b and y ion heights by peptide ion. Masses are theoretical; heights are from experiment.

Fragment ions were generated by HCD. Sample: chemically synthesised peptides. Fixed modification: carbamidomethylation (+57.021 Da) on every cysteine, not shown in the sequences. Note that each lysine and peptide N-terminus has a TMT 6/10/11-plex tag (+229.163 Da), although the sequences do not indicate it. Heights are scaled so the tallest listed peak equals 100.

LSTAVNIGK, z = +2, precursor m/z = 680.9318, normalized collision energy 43
343.254 : 71 "b1"; 376.276 : 42 "y1"; 430.286 : 45 "b2"; 433.297 : 100 "y2";
531.334 : 58 "b3"; 546.381 : 38 "y3"; 602.371 : 95 "b4"; 660.424 : 51 "y4";
701.440 : 52 "b5"; 759.493 : 23 "y5"; 815.482 : 66 "b6"; 830.530 : 17 "y6";
928.567 : 14 "b7"; 931.577 : 11 "y7"; 985.588 : 6 "b8"; 1018.609 : 23 "y8"

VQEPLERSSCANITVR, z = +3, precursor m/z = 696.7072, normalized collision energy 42
175.119 : 93 "y1"; 274.187 : 8 "y2"; 329.239 : 45 "b1"; 375.235 : 13 "y3";
457.297 : 60 "b2"; 488.319 : 9 "y4"; 541.314 : 7 "b7++"; 582.301 : 18 "y10++";
586.340 : 100 "b3"; 602.362 : 6 "y5"; 673.399 : 11 "y6"; 683.393 : 7 "b4";
708.361 : 23 "b10++"; 743.880 : 21 "b11++"; 751.891 : 46 "y13++"; 796.477 : 17 "b5";
800.901 : 56 "b12++"; 833.430 : 16 "y7"; 857.443 : 6 "b13++"; 880.441 : 14 "y15++";
907.967 : 6 "b14++"; 920.462 : 15 "y8"; 925.519 : 10 "b6"; 957.501 : 6 "b15++";
1007.494 : 30 "y9"; 1486.752 : 7 "b11"

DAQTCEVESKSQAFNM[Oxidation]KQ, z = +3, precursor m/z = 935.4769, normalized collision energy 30
345.197 : 100 "b1"; 416.234 : 38 "b2"; 504.334 : 29 "y2"; 544.293 : 53 "b3";
645.341 : 23 "b4"; 651.370 : 11 "y3"; 765.413 : 15 "y4"; 778.437 : 8 "y9++";
803.911 : 64 "b10++"; 805.371 : 13 "b5"; 821.953 : 40 "y10++"; 847.427 : 77 "b11++";
886.474 : 35 "y11++"; 911.456 : 74 "b12++"; 912.481 : 25 "y5"; 934.414 : 45 "b6";
946.975 : 66 "b13++"; 983.518 : 15 "y6"; 1020.509 : 32 "b14++"; 1033.482 : 22 "b7";
1077.531 : 29 "b15++"; 1080.545 : 7 "y14++"; 1111.577 : 7 "y7"; 1131.069 : 18 "y15++";
1162.525 : 33 "b8"; 1195.098 : 7 "y16++"; 1198.609 : 41 "y8"; 1230.617 : 15 "y17++";
1249.557 : 5 "b9"

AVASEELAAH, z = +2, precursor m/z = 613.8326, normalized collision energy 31
156.077 : 100 "y1"; 227.114 : 35 "y2"; 298.151 : 13 "y3"; 301.207 : 6 "b1";
400.276 : 8 "b2"; 411.235 : 4 "y4"; 471.313 : 8 "b3"; 558.345 : 5 "b4";
687.387 : 13 "b5"; 816.430 : 45 "b6"; 929.514 : 23 "b7"; 1000.551 : 34 "b8";
1071.588 : 28 "b9"

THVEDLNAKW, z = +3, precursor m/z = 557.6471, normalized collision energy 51
234.642 : 12 "b2++"; 284.176 : 3 "b3++"; 331.218 : 43 "b1"; 348.698 : 4 "b4++";
406.211 : 8 "b5++"; 468.277 : 100 "b2"; 562.355 : 10 "y2"; 567.345 : 7 "b3";
633.392 : 5 "y3"; 696.388 : 4 "b4"; 747.435 : 2 "y4"; 811.415 : 9 "b5"

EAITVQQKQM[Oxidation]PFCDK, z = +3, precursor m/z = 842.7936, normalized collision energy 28
359.213 : 45 "b1"; 376.276 : 100 "y1"; 430.250 : 55 "b2"; 491.303 : 15 "y2";
543.334 : 50 "b3"; 644.382 : 40 "b4"; 651.333 : 25 "y3"; 678.916 : 45 "b8++";
742.945 : 75 "b9++"; 743.450 : 65 "b5"; 798.402 : 10 "y4"; 816.463 : 20 "b10++";
871.509 : 25 "b6"; 895.455 : 85 "y5"; 999.567 : 20 "b7"; 1042.490 : 5 "y6";
1076.053 : 10 "b14++"; 1356.825 : 5 "b8"; 1484.884 : 5 "b9"; 1527.806 : 5 "y8"

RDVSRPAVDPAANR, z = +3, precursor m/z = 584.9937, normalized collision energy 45
175.119 : 49 "y1"; 251.153 : 6 "b2++"; 264.648 : 2 "y5++"; 289.162 : 3 "y2";
360.199 : 2 "y3"; 386.271 : 5 "b1"; 422.254 : 5 "b5++"; 431.236 : 4 "y4";
470.780 : 1 "b6++"; 501.298 : 5 "b2"; 506.298 : 2 "b7++"; 528.289 : 100 "y5";
555.833 : 4 "b8++"; 613.346 : 29 "b9++"; 626.841 : 2 "y12++"; 643.316 : 3 "y6";
661.873 : 1 "b10++"; 684.355 : 1 "y13++"; 687.399 : 4 "b4"; 697.391 : 2 "b11++";
742.384 : 3 "y7"; 813.421 : 2 "y8"; 910.474 : 7 "y9"